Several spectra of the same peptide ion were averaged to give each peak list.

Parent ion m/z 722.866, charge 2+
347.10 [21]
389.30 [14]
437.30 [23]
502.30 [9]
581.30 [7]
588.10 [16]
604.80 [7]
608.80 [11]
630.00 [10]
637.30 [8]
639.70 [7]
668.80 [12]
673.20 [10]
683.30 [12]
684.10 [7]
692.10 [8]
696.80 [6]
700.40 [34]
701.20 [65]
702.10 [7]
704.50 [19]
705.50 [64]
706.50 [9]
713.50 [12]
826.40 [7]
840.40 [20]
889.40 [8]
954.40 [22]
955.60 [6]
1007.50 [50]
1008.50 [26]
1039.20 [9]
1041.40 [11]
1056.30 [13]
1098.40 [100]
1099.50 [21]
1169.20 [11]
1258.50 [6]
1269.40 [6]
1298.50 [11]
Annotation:
m/z 347.10: b2+
m/z 502.30: y4+
m/z 588.10: b5-NH3+
m/z 701.20: b6-NH3+
m/z 702.10: b6-NH3+ iso1
m/z 713.50: prec-H2O++
m/z 840.40: y7+
m/z 954.40: y8+
m/z 955.60: y8+ iso1
m/z 1041.40: y9+
m/z 1056.30: b9+
m/z 1098.40: y10+
m/z 1099.50: y10+ iso1
m/z 1258.50: y11+
m/z 1298.50: b11+
Top candidate: WC[Carbamidomethyl]GSNLPQILEK
Confidence: very strong
Calculated monoisotopic mass: 1443.7180 Da; Protein match: Protein phosphatase 2C homolog 3 (ptc3, Q09173); Location: 72-83

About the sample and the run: Taxon: Schizosaccharomyces pombe. Fragment ions were generated by CID. MS2 resolution: low (0.5 m/z tolerance).